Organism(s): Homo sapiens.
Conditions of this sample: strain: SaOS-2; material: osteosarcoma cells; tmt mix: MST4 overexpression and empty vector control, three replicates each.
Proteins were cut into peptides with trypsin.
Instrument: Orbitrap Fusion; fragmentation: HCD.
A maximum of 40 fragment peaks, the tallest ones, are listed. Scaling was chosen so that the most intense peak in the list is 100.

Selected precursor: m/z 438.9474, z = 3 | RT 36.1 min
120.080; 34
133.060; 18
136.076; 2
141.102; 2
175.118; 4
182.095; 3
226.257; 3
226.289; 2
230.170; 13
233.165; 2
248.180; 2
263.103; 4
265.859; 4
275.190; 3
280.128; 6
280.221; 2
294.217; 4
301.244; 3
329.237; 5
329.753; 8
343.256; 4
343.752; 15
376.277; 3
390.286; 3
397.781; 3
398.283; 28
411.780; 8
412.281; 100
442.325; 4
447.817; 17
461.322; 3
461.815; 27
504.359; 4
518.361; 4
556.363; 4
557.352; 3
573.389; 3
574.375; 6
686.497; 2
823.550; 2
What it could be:
#1 [TMT6plex]-K[TMT6plex]VHVIFN, probability 98%
Elemental formula: C57[13C]8H105N13[15N]2O13
Calculated monoisotopic mass: 1313.8225 Da
Precursor mass error: -1.6 ppm
Measured neutral mass: 1313.820 Da
Cleavage: one end was not made by the enzyme
Peak identities:
120.080; 34 "imm F"
133.060; 18 "y(1)"
136.076; 2 "unknown"
141.102; 2 "unknown"
175.118; 4 "unknown"
182.095; 3 "unknown"
226.257; 3 "unknown"
226.289; 2 "unknown"
230.170; 13 "cleaved tag"
233.165; 2 "unknown"
248.180; 2 "unknown"
263.103; 4 "y(2)-NH3"
265.859; 4 "unknown"
275.190; 3 "unknown"
280.128; 6 "y(2)"
280.221; 2 "unknown"
294.217; 4 "b(1)²⁺"
301.244; 3 "unknown"
329.237; 5 "unknown"
329.753; 8 "unknown"
343.256; 4 "unknown"
343.752; 15 "b(2)²⁺"
376.277; 3 "unknown"
390.286; 3 "unknown"
397.781; 3 "unknown"
398.283; 28 "unknown"
411.780; 8 "unknown"
412.281; 100 "b(3)²⁺"
442.325; 4 "unknown"
447.817; 17 "unknown"
461.322; 3 "unknown"
461.815; 27 "b(4)²⁺"
504.359; 4 "unknown"
518.361; 4 "b(5)²⁺"
556.363; 4 "unknown"
557.352; 3 "unknown"
573.389; 3 "unknown"
574.375; 6 "unknown"
686.497; 2 "b(2)"
823.550; 2 "b(3)"